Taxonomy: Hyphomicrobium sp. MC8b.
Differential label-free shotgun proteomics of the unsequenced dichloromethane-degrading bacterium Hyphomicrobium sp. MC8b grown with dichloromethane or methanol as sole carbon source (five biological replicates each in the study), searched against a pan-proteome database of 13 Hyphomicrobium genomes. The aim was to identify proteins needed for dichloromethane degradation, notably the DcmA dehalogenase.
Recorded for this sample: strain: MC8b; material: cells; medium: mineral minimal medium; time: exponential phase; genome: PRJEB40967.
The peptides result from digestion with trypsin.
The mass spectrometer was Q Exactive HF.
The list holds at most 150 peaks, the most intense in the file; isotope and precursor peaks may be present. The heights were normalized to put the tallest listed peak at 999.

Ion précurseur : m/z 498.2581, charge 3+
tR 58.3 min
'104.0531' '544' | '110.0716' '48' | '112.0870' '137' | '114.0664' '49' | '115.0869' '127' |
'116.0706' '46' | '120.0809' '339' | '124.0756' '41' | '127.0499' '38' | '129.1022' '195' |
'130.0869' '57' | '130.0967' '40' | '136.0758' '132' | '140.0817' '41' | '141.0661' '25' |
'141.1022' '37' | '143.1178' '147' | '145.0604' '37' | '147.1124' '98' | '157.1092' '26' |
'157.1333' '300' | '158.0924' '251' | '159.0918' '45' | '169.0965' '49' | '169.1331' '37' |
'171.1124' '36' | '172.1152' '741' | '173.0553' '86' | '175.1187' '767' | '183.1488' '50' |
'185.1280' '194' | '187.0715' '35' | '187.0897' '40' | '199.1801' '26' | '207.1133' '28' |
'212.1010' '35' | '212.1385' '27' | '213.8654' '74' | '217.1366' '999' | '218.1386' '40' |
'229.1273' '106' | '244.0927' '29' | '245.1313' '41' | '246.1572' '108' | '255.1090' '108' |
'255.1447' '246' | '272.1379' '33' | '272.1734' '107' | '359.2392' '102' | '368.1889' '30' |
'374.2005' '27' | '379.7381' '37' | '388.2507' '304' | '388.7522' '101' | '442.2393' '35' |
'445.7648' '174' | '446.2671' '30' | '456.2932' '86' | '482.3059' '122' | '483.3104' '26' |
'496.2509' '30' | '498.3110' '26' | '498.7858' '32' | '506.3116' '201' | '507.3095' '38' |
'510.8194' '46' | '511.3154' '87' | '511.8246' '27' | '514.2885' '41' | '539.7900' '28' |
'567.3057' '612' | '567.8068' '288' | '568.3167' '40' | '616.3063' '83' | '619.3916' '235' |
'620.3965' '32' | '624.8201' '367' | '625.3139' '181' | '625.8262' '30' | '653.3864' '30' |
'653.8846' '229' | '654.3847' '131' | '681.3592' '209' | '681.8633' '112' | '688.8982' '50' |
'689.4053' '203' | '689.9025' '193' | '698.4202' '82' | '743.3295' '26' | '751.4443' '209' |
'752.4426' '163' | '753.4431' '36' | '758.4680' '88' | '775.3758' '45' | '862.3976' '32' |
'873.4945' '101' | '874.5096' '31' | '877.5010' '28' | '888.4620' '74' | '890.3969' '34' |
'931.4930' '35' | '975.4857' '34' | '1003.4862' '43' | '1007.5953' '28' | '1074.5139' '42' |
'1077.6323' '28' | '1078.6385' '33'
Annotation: 175.1187 = y_1 +R; 246.1572 = y_2 +A; 359.2392 = y_3 +I; 506.3116 = y_4 +F; 619.3916 = y_5 +L; 388.2507 = y_6++ +R; 445.7648 = y_7++ +D; 567.3057 = y_10++ +GGE; 624.8201 = y_11++ +D; 681.3592 = y_12++ +L; 245.1313 = b_2 +ML; 157.1092 = y_1-H2O; 158.0924 = y_1-NH3; 229.1273 = y_2-NH3; 758.4680 = y_6-NH3; 379.7381 = y_6-NH3++; 873.4945 = y_7-NH3; 616.3063 = y_11-NH3++; 217.1366 = a_2; 145.0604 = int DG-CO; 157.1333 = int IA-CO; 173.0553 = int DG; 185.1280 = int IA; 187.0715 = int GE; 244.0927 = int GGE; 104.0531 = immonium M; 112.0870 = immonium R-NH3; 120.0809 = immonium F; 218.1386 = a_2 isotope; 388.7522 = y_6++ isotope; 446.2671 = y_7++ isotope; 567.8068 = y_10++ isotope; 620.3965 = y_5 isotope; 681.8633 = y_12++ isotope
Interpretation: MLDGGEDRLFIAR, probability 0.70; MLDGGEDRLFLAR, probability 0.30
Measured neutral mass: 1491.752 Da